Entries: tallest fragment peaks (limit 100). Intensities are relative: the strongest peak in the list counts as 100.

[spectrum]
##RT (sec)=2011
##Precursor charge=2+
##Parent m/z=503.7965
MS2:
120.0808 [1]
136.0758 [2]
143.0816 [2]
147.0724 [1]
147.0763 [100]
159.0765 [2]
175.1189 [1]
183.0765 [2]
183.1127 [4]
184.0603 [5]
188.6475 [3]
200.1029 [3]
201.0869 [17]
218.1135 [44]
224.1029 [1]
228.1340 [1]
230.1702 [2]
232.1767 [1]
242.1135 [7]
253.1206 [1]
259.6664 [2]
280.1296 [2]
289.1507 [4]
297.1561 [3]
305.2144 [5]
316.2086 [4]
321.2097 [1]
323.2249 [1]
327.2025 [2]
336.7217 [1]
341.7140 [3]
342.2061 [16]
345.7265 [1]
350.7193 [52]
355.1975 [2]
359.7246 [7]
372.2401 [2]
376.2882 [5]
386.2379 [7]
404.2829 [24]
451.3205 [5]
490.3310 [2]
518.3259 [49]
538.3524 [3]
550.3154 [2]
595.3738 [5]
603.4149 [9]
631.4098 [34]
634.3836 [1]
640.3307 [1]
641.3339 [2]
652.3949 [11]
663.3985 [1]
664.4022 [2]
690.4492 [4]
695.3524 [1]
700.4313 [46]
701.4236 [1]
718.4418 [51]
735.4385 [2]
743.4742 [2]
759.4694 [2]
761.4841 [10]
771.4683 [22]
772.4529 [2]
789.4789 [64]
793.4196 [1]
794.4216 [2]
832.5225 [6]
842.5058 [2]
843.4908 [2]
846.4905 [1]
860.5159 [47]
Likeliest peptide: (+304.21)-VNLSAAQ
Assignment confidence: almost certain, 99%
Mods: a TMTpro tag on the N-terminus; Matched intensity: 75%; Bonds covered: 6 of 6; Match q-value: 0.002; Protein match: Programmed cell death protein 10 (Pdcd10, Q8VE70); Position in protein: 36-42; Organism: Mus musculus; Peptide ends: one end was not made by the enzyme; Order not fixed by the main ion series: none
Assignments: 147.0763 y1; 789.4789 b5; 718.4418 b4; 518.3259 b2; 860.5159 b6; 700.4313 b4-H2O; 218.1135 y2; 631.4098 b3; 404.2829 b1; 771.4683 b5-H2O; 201.0869 y2-NH3; 761.4841 a5; 603.4149 a3; 832.5225 a6; 305.2144 tag ion; 376.2882 a1; 690.4492 a4; 289.1507 y3; 200.1029 y2-H2O; 772.4529 b5-NH3; 143.0816 internal AA; 843.4908 b6-NH3; 490.3310 a2; 159.0765 internal SA; 842.5058 b6-H2O; 228.1340 internal NL

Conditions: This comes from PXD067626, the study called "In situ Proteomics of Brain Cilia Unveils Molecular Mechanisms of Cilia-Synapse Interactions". Organism of origin: Mus musculus. The sample: extract: streptavidin-enriched biotinylated proteins; fraction: fraction 5. enzyme=trypsin. Fragmentation: HCD.